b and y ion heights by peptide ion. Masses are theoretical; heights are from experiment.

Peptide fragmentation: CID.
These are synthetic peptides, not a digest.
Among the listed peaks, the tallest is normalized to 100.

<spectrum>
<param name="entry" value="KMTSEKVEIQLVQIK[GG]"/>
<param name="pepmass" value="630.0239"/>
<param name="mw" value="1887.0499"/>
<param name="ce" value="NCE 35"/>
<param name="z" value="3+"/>
<productMz>260.143 261.156 353.184 361.190 374.240 402.718 467.239 478.300 502.298 523.781 542.822 577.265 587.810 592.356 601.367 644.352 656.403 693.887 705.360 714.451 720.925 757.916 764.441 804.428 814.965 842.509 880.485 933.471 955.594 1046.555 1084.636 1174.614 1287.698 1386.766</productMz>
<intensity>3 36 3 2 27 2 6 1 9 7 2 7 8 95 22 8 2 31 4 9 1 40 1 5 100 4 31 4 3 5 1 2 1 2</intensity>
<label>"b2+" "y1+" "b6++" "b3+" "y2+" "b7++" "b8++" "y7++" "y3+" "b9++" "y8++" "b5+" "b10++" "y9++" "y4+" "b11++" "y10++" "b12++" "b6+" "y5+" "y11++" "b13++" "y12++" "b7+" "y13++" "y6+" "y14++" "b8+" "y7+" "b9+" "y8+" "b10+" "b11+" "b12+"</label>
</spectrum>

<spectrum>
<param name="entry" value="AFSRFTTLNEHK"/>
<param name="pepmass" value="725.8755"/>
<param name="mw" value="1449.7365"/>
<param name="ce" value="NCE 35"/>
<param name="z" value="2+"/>
<productMz>284.172 413.214 462.246 462.751 527.257 584.293 609.314 616.823 640.341 652.823 690.357 710.362 741.389 811.410 842.437 924.494 989.505 1038.537 1167.579 1304.638</productMz>
<intensity>13 2 6 2 10 4 6 6 7 84 4 12 6 7 4 21 6 24 100 17</intensity>
<label>"y2+" "y3+" "b4+" "b8++" "y4+" "b10++" "b5+" "y10++" "y5+" "b11++" "y11++" "b6+" "y6+" "b7+" "y7+" "b8+" "y8+" "b9+" "b10+" "b11+"</label>
</spectrum>

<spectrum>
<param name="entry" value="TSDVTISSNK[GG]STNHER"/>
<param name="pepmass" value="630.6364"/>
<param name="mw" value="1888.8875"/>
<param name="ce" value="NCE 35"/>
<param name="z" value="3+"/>
<productMz>189.087 304.162 403.182 441.220 493.244 504.230 550.266 555.263 574.283 593.782 617.314 637.298 656.311 693.840 743.343 744.363 793.874 851.411 894.927</productMz>
<intensity>2 10 6 2 1 3 4 3 1 13 2 3 2 36 4 100 15 46 9</intensity>
<label>"b2+" "y2+" "b4+" "y3+" "y7++" "b5+" "y8++" "y4+" "b10++" "y9++" "b6+" "y10++" "y5+" "y11++" "y6+" "y12++" "b14++" "y14++" "y15++"</label>
</spectrum>

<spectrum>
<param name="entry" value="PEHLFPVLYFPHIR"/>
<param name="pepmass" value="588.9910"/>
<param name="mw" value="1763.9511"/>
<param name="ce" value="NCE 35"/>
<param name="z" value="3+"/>
<productMz>175.119 213.135 227.103 261.661 288.203 312.661 335.195 361.187 364.162 410.721 416.727 425.262 467.263 473.269 477.246 522.315 522.803 548.795 622.329 624.314 644.864 669.383 670.856 701.406 721.367 739.385 769.935 795.927 820.435 832.446 834.456 933.519 945.531 1096.583 1141.652 1243.651</productMz>
<intensity>1 4 9 14 5 1 10 13 4 15 10 6 22 23 8 100 35 44 33 19 19 41 12 4 3 5 51 13 29 38 4 24 13 12 1 4</intensity>
<label>"y1+" "y3++" "b2+" "y4++" "y2+" "b5++" "y5++" "b6++" "b3+" "b7++" "y6++" "y3+" "b8++" "y7++" "b4+" "y4+" "y8++" "b9++" "b10++" "b5+" "y10++" "y5+" "b11++" "y11++" "b6+" "b12++" "y12++" "b13++" "b7+" "y6+" "y13++" "b8+" "y7+" "b9+" "y9+" "b10+"</label>
</spectrum>

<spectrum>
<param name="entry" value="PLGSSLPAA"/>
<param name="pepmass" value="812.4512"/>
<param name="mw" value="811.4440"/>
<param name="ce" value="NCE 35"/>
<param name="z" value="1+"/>
<productMz>258.145 268.166 355.198 371.229 442.230 555.314 652.366 723.404</productMz>
<intensity>4 1 6 4 6 100 3 21</intensity>
<label>"y3+" "b3+" "b4+" "y4+" "b5+" "b6+" "b7+" "b8+"</label>
</spectrum>

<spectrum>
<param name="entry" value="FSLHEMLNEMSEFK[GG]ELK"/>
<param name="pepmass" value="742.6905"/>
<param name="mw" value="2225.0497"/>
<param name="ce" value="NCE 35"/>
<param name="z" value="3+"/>
<productMz>235.108 243.129 260.197 316.192 348.192 373.171 389.239 389.727 429.713 454.248 485.251 486.734 497.764 551.255 563.284 614.293 616.776 631.377 660.292 684.827 724.813 745.334 778.446 798.347 806.889 858.418 871.410 907.488 919.416 939.940 972.461 983.937 994.520 996.482 1040.479 1101.503 1125.561 1232.544 1254.604 1319.576 1448.618 1595.687</productMz>
<intensity>1 17 18 2 3 6 17 8 4 5 15 13 14 23 22 17 12 40 25 39 90 3 58 9 13 26 12 44 21 30 20 58 100 22 49 30 19 12 6 6 3 3</intensity>
<label>"b2+" "b4++" "y2+" "y4++" "b3+" "b6++" "y3+" "y5++" "b7++" "y6++" "b4+" "b8++" "y7++" "b9++" "y8++" "b5+" "b10++" "y4+" "b11++" "y10++" "b12++" "b6+" "y5+" "b13++" "y12++" "b7+" "y13++" "y6+" "b14++" "y14++" "b8+" "b15++" "y7+" "y15++" "b16++" "b9+" "y8+" "b10+" "y9+" "b11+" "b12+" "b13+"</label>
</spectrum>

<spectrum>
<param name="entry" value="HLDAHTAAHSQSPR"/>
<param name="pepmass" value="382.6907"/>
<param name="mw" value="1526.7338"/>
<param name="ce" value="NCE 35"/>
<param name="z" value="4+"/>
<productMz>251.150 272.172 273.137 287.651 318.823 338.164 347.834 356.180 359.204 364.516 366.177 373.683 388.195 391.699 409.201 419.530 427.217 437.214 451.881 464.232 477.741 487.262 574.273</productMz>
<intensity>3 3 5 12 3 2 10 2 12 5 22 100 14 2 2 1 3 3 3 3 23 4 5</intensity>
<label>"b2+" "y2+" "b8+++" "y5++" "b9+++" "b6++" "b10+++" "y6++" "y3+" "y10+++" "b3+" "b7++" "y11+++" "y7++" "b8++" "b12+++" "y8++" "b4+" "b13+++" "y13+++" "y9++" "y4+" "b5+"</label>
</spectrum>

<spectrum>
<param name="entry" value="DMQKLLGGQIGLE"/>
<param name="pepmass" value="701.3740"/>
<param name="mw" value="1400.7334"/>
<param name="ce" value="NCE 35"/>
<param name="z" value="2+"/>
<productMz>247.075 261.145 318.166 375.133 431.250 486.253 503.228 542.795 559.309 571.305 578.340 616.330 627.847 643.860 673.352 729.396 786.436 843.439 899.520 971.498 1027.615 1084.582 1141.603 1155.673 1254.688</productMz>
<intensity>2 4 8 5 20 1 6 2 6 15 11 40 28 2 90 100 53 8 10 25 6 33 11 2 3</intensity>
<label>"b2+" "y2+" "y3+" "b3+" "y4+" "b9++" "b4+" "b10++" "y5+" "b11++" "y11++" "y6+" "b12++" "y12++" "y7+" "b6+" "y8+" "b8+" "y9+" "b9+" "y10+" "b10+" "b11+" "y11+" "b12+"</label>
</spectrum>

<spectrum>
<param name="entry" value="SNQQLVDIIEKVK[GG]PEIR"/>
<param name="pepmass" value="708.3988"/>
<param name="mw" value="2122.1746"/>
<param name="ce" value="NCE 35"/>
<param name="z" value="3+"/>
<productMz>257.653 288.203 330.141 378.722 428.256 458.199 492.303 514.298 556.825 571.283 613.367 634.846 669.909 670.352 684.380 727.422 756.436 776.956 785.379 805.449 833.499 855.505 897.528 918.497 961.557 975.039 983.600 1011.547 1018.579 1112.642 1140.589 1367.753</productMz>
<intensity>1 11 3 2 5 5 5 34 8 8 19 5 10 23 8 23 15 74 3 16 28 5 100 11 25 3 3 3 2 2 2 1</intensity>
<label>"y4++" "y2+" "b3+" "y5++" "y6++" "b4+" "y7++" "y4+" "y8++" "b5+" "y9++" "b11++" "y10++" "b6+" "b12++" "y11++" "y5+" "y12++" "b7+" "b13++" "y13++" "y6+" "y14++" "b15++" "y15++" "b16++" "y7+" "b9+" "y16++" "y8+" "b10+" "b12+"</label>
</spectrum>

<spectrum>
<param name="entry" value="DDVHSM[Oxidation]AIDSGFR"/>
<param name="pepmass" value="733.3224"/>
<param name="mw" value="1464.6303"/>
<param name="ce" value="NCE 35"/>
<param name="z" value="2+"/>
<productMz>322.187 379.209 466.241 467.188 554.221 568.761 581.268 618.296 675.809 694.352 701.256 765.389 772.293 885.377 912.424 999.456 1000.404 1087.436 1136.515 1291.526</productMz>
<intensity>1 3 46 22 9 48 18 100 8 11 73 14 6 11 15 45 45 2 5 2</intensity>
<label>"y2+" "y3+" "y4+" "b4+" "b5+" "y10++" "y5+" "y11++" "y12++" "y6+" "b6+" "y7+" "b7+" "b8+" "y8+" "y9+" "b9+" "b10+" "y10+" "b12+"</label>
</spectrum>

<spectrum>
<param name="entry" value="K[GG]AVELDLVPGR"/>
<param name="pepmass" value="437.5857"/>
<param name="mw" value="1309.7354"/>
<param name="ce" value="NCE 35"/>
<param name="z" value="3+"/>
<productMz>165.100 175.119 207.129 214.634 232.140 271.650 314.182 328.192 329.193 385.706 413.251 428.262 442.248 491.782 541.346 542.293 655.377 656.373 770.404 883.488 982.557</productMz>
<intensity>7 1 1 3 2 5 1 4 100 10 3 23 6 98 6 5 4 3 8 11 2</intensity>
<label>"y3++" "y1+" "b3++" "y4++" "y2+" "b4++" "b2+" "b5++" "y3+" "b6++" "b3+" "y4+" "b7++" "b8++" "y5+" "b4+" "b5+" "y6+" "b6+" "b7+" "b8+"</label>
</spectrum>

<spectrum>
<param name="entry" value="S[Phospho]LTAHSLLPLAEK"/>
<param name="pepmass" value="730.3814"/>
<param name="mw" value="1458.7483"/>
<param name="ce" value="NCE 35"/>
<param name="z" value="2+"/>
<productMz>276.155 281.090 347.193 382.137 452.220 453.174 460.277 504.298 539.816 557.329 590.233 592.807 646.882 657.329 670.413 677.265 783.497 790.349 870.529 903.434 1007.588 1078.625 1113.570 1179.673 1184.608 1313.650</productMz>
<intensity>4 2 13 5 1 7 3 31 20 100 75 2 36 1 31 6 19 8 53 36 34 9 4 1 5 9</intensity>
<label>"y2+" "b2+" "y3+" "b3+" "b8++" "b4+" "y4+" "y9++" "y10++" "y5+" "b5+" "b11++" "y12++" "b12++" "y6+" "b6+" "y7+" "b7+" "y8+" "b8+" "y9+" "y10+" "b10+" "y11+" "b11+" "b12+"</label>
</spectrum>